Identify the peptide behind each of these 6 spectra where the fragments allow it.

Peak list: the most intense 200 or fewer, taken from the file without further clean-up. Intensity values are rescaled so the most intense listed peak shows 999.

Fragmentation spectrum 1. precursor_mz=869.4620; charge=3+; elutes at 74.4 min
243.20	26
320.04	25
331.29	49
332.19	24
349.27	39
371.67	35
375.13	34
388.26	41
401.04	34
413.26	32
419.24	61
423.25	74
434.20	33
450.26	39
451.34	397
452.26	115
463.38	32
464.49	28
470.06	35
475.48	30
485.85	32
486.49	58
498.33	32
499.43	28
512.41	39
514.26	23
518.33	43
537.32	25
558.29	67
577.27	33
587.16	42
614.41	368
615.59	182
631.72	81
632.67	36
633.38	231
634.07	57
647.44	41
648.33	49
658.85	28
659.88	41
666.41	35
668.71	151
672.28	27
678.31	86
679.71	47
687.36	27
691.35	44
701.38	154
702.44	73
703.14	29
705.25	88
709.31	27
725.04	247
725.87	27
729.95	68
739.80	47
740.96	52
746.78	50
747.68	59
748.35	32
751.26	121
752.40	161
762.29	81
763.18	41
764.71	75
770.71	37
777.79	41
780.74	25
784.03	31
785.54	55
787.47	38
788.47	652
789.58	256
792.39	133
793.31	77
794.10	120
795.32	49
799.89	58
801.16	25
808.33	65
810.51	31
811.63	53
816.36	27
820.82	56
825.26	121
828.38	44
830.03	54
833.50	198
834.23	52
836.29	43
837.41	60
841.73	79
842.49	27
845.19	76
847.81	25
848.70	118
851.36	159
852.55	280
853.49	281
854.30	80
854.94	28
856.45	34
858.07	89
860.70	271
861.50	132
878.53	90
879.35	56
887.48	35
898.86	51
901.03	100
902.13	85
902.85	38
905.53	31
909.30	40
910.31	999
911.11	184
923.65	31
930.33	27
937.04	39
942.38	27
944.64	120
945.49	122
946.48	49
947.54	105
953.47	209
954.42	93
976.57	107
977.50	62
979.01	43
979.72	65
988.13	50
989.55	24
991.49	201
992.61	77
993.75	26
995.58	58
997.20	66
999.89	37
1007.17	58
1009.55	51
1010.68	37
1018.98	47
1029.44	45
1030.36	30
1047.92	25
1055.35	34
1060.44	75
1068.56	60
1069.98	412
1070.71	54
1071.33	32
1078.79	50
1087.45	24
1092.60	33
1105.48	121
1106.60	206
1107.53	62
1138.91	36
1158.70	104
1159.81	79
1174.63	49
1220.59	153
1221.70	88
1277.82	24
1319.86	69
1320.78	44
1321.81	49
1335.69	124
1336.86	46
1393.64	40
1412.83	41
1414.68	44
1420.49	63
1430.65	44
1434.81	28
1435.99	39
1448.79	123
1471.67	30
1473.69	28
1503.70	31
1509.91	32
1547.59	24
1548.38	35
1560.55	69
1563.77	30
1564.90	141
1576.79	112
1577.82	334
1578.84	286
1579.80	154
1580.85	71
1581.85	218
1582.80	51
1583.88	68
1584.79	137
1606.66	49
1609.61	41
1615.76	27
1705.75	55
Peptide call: [TMTpro]-ELTTEIDNN[Deamidated]IEQISSYK[TMTpro]
Probability correct: 55%
Runners-up: [TMTpro]-ELTTEIDN[Deamidated]NIEQISSYK[TMTpro], probability 40%
Localization is not certain.
Fragment assignments for the first candidate:
910.31,b13++
788.47,y4+
1069.98,b16-H2O++ or b16-NH3++
451.34,y1+
614.41,y2+
1577.82,b11+
1578.84,b11+ isotope
853.49,b12++
725.04,b10++
953.47,b14++
1106.60,b7+
991.49,b6+
615.59,y2+ isotope
701.38,y3+
1220.59,b8+
668.71,b9++
1335.69,b9+
1448.79,b10+
751.26,y10++
944.64,b14-H2O++
452.26,y1+ isotope
1158.70,y7+
901.03,b13-H2O++
878.53,b5+
1221.70,b8+ isotope
1159.81,y7+ isotope
992.61,b6+ isotope
702.44,y3+ isotope
1107.53,b7+ isotope
879.35,b5+ isotope
648.33,b3+
1336.86,b9+ isotope
1615.76,y11+

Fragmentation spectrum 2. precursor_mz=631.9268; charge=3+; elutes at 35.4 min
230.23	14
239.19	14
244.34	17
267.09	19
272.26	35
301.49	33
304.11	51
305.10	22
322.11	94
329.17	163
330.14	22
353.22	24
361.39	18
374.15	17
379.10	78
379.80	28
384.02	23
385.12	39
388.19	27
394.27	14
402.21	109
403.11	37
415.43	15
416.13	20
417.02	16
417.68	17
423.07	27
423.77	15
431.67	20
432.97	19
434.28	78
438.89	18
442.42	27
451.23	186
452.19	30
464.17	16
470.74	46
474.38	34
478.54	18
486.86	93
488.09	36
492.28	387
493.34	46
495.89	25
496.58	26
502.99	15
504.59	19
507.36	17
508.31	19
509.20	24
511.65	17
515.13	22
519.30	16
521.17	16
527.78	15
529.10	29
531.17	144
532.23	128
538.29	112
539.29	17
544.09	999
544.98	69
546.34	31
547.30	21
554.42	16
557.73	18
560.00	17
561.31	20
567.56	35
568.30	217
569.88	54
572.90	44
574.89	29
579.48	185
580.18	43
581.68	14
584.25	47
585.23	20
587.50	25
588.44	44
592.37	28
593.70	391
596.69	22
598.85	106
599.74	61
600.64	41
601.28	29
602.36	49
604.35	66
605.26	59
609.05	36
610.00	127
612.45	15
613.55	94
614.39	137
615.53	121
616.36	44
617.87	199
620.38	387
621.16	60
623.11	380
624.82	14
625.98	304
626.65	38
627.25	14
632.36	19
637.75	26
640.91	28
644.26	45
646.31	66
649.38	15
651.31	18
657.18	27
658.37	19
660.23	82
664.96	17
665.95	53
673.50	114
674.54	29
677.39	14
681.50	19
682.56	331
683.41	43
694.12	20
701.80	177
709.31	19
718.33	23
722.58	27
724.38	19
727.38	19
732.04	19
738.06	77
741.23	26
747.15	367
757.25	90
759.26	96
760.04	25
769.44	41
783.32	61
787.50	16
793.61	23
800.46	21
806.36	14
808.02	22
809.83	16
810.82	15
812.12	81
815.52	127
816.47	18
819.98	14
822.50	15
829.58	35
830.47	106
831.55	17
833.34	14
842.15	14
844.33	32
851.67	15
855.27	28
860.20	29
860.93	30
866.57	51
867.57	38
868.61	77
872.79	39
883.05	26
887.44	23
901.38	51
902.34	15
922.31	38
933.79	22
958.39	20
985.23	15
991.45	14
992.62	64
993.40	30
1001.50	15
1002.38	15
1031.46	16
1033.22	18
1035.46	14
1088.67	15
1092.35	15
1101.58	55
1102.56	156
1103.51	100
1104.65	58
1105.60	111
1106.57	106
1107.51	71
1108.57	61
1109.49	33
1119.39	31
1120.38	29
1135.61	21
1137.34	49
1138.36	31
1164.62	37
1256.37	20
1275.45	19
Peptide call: DC[Methylthio]HEEVYAGSHQYPGR
Probability correct: 99%
Chemical formula: C79H112N24O27S2; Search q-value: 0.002
Fragment assignments:
544.09,y14+++
593.70,y15+++
620.38,y5+
492.28,y4+
747.15,y13++
682.56,y12++
625.98,p-H2O+++
568.30,y10++
617.87,y11++
451.23,y8++
701.80,b12++
329.17,y3+
531.17,b4+
815.52,y14++
673.50,y12-H2O++
402.21,b3+
759.26,b6+
486.86,y9++
660.23,b5+
901.38,y8+
1137.34,b10+
493.34,y4+ isotope
922.31,b7+
403.11,b3+ isotope
1138.36,b10+ isotope
741.23,b6-H2O+
1135.61,y10+
902.34,y8+ isotope

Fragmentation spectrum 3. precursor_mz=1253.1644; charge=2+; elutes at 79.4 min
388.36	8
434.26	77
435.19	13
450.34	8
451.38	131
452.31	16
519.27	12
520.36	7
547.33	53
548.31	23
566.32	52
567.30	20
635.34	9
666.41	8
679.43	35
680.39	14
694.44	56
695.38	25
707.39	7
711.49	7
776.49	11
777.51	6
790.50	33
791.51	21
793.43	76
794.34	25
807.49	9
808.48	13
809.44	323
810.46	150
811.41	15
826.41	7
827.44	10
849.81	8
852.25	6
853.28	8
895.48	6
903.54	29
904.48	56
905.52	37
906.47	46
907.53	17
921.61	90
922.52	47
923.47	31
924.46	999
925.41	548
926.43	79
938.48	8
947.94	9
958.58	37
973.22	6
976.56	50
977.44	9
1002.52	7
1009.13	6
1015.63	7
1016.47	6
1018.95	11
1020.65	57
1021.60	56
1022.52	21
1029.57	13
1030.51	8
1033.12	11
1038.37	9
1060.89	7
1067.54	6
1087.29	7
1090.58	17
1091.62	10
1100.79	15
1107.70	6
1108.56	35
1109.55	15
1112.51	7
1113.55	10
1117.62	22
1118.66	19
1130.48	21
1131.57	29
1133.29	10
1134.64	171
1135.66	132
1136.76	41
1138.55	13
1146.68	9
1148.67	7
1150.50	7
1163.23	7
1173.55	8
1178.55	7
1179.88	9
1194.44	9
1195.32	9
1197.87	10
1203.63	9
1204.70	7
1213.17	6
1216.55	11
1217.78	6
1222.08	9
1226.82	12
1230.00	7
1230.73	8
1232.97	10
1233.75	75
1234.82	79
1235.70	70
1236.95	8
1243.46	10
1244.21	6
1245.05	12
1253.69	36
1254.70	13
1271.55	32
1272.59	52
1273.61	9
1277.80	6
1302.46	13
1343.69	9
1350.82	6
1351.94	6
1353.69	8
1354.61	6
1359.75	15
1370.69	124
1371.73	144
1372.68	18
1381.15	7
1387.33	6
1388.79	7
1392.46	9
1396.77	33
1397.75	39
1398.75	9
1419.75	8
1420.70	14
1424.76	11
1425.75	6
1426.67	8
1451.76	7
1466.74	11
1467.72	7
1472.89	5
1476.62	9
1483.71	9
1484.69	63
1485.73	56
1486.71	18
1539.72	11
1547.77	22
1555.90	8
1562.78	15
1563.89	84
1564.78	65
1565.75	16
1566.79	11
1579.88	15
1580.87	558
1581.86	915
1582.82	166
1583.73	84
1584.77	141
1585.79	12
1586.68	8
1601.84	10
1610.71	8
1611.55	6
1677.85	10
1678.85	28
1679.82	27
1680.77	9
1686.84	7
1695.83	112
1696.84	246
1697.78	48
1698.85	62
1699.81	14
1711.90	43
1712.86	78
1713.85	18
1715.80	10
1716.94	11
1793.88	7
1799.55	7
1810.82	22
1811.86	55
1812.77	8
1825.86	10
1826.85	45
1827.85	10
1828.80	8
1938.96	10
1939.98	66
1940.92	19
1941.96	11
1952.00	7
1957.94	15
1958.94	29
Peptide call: [TMTpro]-ELFDDPSYVNVQNLDK[TMTpro] selected as M+1
Probability correct: 65%
Runners-up: [TMTpro]-ELFDDPSYVN[Deamidated]VQNLDK[TMTpro], probability 30%
The extra dalton could be deamidation or an isotope peak.
Fragment assignments for the first candidate:
924.46,b5+
1580.87,y11+
925.41,b5+ isotope
809.44,b4+
1134.64,y7+
810.46,b4+ isotope
1135.66,y7+ isotope
451.38,y1+
1370.69,b9+
1695.83,y12+
921.61,y5+
1563.89,y11-NH3+
793.43,y4+
1233.75,y8+
1939.98,y14-H2O+
1564.78,y11-NH3+ isotope
1484.69,b10+
1020.65,y6+
694.44,b3+
904.48,y5-NH3+
1485.73,b10+ isotope
547.33,b2+
566.32,y2+
922.52,y5+ isotope
906.47,b5-H2O+
1711.90,b12+
905.52,y5-NH3+ isotope
679.43,y3+
1108.56,b7+
1396.77,y9+
1271.55,b8+
903.54,y5-H2O+
1678.85,y12-NH3+
1679.82,y12-NH3+ isotope
794.34,y4+ isotope
695.38,b3+ isotope
1810.82,y13+
1117.62,y7-NH3+
567.30,y2+ isotope
1118.66,y7-NH3+ isotope
907.53,b5-H2O+ isotope
452.31,y1+ isotope
1109.55,b7+ isotope
680.39,y3+ isotope

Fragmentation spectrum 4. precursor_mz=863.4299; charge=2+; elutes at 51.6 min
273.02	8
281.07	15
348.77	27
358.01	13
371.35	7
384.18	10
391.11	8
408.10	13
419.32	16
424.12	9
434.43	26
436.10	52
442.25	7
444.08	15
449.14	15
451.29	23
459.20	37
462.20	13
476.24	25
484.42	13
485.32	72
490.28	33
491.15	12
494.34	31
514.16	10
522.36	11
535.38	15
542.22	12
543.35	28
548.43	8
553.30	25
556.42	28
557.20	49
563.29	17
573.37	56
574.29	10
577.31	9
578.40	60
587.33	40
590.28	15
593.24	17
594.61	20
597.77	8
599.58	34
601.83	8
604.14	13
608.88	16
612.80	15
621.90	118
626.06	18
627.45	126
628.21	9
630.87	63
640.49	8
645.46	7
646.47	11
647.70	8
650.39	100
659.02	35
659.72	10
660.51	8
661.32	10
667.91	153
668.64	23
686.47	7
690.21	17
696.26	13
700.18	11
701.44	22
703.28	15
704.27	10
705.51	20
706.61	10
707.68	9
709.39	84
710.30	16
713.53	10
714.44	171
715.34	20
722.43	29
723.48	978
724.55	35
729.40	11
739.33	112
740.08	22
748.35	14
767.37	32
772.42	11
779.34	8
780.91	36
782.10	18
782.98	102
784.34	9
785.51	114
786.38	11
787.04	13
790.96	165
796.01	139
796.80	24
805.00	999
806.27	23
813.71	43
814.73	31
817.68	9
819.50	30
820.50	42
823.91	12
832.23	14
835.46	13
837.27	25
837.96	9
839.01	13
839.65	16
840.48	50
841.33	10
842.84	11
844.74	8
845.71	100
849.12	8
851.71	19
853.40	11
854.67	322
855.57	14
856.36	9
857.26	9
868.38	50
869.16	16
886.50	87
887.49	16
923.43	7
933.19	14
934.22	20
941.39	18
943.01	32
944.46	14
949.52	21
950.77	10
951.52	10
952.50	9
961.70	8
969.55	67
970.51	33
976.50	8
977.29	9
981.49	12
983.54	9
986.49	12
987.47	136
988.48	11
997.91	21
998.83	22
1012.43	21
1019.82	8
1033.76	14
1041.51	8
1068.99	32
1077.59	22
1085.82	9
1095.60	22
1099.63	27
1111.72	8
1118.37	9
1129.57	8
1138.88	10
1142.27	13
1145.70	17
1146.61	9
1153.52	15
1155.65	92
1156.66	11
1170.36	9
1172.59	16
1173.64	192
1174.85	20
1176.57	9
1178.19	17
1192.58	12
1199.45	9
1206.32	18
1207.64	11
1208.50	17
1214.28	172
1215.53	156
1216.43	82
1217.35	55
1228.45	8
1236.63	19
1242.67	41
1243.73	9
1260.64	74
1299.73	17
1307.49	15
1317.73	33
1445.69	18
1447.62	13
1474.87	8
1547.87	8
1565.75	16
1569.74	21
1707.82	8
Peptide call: [TMTpro]-NAHSATTWSGQYV
Probability correct: 99%
Chemical formula: C70[13C]7H113N19[15N]2O24; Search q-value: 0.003
Fragment assignments:
805.00,b12++
723.48,b11++
854.67,p-H2O++
1173.64,b8+
714.44,b4+
796.01,b12-H2O++
987.47,b7+
627.45,b3+
621.90,b9-H2O++
785.51,b5+
739.33,y6+
650.39,b10-H2O++
1155.65,b8-H2O+
886.50,b6+
1260.64,b9+
969.55,b7-H2O+
840.48,y7+
1242.67,b9-H2O+
490.28,b2+
1317.73,b10+
767.37,b5-H2O+
722.43,y6-NH3+
1099.63,y10+
553.30,y5+
1012.43,y9+
715.34,b4+ isotope
887.49,b6+ isotope
491.15,b2+ isotope
786.38,b5+ isotope
1156.66,b8-H2O+ isotope
988.48,b7+ isotope
841.33,y7+ isotope
1243.73,b9-H2O+ isotope

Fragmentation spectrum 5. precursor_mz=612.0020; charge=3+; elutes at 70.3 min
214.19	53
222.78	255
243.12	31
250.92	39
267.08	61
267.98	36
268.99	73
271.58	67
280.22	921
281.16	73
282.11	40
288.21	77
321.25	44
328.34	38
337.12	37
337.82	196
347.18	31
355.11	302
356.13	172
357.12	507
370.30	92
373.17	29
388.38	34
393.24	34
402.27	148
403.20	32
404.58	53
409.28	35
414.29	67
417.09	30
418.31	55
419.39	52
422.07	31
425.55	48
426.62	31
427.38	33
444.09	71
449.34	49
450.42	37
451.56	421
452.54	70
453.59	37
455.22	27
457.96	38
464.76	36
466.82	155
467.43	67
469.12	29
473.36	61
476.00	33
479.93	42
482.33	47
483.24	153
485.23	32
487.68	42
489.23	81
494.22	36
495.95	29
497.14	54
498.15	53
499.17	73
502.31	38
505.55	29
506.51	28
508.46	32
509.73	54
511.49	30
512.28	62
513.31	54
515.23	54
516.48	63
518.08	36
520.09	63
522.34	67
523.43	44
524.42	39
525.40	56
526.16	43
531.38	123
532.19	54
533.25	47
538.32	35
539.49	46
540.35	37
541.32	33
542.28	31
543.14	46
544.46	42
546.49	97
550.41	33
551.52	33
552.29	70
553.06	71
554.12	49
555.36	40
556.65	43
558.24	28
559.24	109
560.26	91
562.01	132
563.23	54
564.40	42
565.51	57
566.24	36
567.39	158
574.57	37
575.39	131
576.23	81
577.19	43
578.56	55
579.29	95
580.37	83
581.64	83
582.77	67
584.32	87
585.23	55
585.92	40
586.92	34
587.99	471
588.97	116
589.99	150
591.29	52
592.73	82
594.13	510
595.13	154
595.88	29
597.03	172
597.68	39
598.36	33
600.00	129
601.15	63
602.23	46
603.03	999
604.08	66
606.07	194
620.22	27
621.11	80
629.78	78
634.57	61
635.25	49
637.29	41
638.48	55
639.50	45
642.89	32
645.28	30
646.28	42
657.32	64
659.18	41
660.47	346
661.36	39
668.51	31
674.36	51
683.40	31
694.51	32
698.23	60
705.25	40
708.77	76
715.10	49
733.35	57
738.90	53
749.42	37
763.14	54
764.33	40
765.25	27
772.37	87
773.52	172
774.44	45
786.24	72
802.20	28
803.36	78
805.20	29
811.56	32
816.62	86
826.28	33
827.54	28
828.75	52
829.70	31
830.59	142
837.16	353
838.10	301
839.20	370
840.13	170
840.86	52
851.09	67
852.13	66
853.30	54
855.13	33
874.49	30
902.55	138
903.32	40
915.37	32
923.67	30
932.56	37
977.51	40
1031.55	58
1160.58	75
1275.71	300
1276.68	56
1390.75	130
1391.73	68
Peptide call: [TMTpro]-ILELEEEN[Deamidated]DRLR
Probability correct: 99%
Chemical formula: C72[13C]7H133N19[15N]2O28; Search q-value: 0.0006
Fragment assignments:
280.22,y4++
587.99,y9++
660.47,b3+
1275.71,b8+
222.78,y3++
337.82,y5++
606.07,p-H2O+++
773.52,b4+
466.82,y7++
402.27,y6++
830.59,b11++
902.55,b5+
1390.75,b9+
531.38,b2+ or y8++
559.24,y4+
803.36,y6+
288.21,y2+
1160.58,b7+
1391.73,b9+ isotope
1031.55,b6+
1276.68,b8+ isotope
418.31,b1+
674.36,y5+
774.44,b4+ isotope
661.36,b3+ isotope
932.56,y7+

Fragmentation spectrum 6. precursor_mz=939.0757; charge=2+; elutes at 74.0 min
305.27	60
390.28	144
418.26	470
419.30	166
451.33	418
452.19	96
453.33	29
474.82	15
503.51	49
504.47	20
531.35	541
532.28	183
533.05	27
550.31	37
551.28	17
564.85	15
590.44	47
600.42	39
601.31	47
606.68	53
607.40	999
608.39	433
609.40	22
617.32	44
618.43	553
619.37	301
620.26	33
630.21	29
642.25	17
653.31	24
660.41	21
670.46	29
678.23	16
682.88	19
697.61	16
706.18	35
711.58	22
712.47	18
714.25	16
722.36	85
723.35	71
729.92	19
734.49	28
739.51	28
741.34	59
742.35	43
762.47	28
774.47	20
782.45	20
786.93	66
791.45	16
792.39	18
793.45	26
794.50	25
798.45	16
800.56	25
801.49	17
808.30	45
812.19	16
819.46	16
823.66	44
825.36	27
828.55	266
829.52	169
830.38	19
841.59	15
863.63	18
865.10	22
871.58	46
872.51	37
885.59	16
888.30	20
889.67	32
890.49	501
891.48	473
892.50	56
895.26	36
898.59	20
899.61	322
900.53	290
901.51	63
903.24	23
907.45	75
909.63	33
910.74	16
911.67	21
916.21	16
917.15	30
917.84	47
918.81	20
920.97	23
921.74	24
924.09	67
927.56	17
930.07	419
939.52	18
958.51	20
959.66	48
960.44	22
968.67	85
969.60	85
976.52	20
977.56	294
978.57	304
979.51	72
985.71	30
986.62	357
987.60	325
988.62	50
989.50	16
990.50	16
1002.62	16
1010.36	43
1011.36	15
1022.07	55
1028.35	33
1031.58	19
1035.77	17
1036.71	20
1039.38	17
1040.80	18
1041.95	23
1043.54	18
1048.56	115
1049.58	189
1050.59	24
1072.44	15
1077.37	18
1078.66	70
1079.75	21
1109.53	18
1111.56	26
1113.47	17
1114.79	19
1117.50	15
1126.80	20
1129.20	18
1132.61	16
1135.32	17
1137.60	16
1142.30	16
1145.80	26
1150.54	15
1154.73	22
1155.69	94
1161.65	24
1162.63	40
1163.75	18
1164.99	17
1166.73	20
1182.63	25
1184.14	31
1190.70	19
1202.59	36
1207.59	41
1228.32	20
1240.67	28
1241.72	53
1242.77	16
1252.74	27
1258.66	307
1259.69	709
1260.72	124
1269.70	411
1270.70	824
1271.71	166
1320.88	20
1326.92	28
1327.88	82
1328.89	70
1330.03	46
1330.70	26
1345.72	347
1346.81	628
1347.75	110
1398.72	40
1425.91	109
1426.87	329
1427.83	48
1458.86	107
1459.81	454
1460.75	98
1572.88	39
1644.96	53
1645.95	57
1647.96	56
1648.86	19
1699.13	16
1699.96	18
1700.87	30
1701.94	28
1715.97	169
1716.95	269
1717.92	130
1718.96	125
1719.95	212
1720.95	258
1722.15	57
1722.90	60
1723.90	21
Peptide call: [TMTpro]-LISPLASPADGVK[TMTpro] selected as M+1
Probability correct: 99%
Chemical formula: C73[13C]14H148N16[15N]4O24; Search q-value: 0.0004
Fragment assignments:
607.40,y3+
618.43,b3+
531.35,b2+
890.49,y6+
418.26,b1+
608.39,y3+ isotope
451.33,y1+
1269.70,b10+
986.62,b7+
1345.72,y11+
899.61,b6+
1258.66,y10+
977.56,y7+
828.55,b5+
532.28,b2+ isotope
829.52,b5+ isotope
419.30,b1+ isotope
390.28,a1+
1048.56,y8+
1425.91,b12+
1458.86,y12+
452.19,y1+ isotope
969.60,b7-NH3+
968.67,b7-H2O+
722.36,y4+
871.58,a6+
600.42,b3-H2O+
550.31,y2+
1240.67,y10-H2O+
793.45,y5+
800.56,a5+
1161.65,y9+
1154.73,b9+
551.28,y2+ isotope

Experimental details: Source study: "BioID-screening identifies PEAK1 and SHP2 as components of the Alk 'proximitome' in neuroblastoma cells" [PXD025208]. The biological material was derived from Homo sapiens. Sample details: strain: neuroblastoma cell line expressing inducible ALK-BirA*; material: cells; extract: streptavidin pull-down of biotinylated proteins. Digestion protease: trypsin. MS2 spectra: CID, acquired on Orbitrap Fusion Lumos. The fragment scans are low resolution (about ±0.5 m/z).